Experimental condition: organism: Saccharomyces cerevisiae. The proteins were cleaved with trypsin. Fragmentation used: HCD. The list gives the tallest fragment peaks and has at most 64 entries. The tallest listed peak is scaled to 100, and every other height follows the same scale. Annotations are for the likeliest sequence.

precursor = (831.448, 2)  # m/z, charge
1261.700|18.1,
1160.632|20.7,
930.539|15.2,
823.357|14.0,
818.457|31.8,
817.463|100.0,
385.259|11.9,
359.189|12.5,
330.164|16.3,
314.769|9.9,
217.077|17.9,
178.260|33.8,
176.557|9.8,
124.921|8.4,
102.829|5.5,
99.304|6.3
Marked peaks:
| m/z | ion |
|---|---|
| 217.08 | b_2 |
| 330.16 | b_3 |
| 385.26 | y_3 |
| 817.46 | y_7 |
| 930.54 | y_8 |
| 1160.63 | y_10 |
| 1261.70 | y_11 |
Likeliest peptide: SEIATTELPPTHPIR (good, 90%)
Intensity explained: 60%
Backbone bonds with an ion: 7 of 14
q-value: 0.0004
Measured neutral mass: 1660.881 Da
Termini: one end was not made by the enzyme
Order not shown by the fragments: S1-E2, T6-E7, P9-H12, P13-R15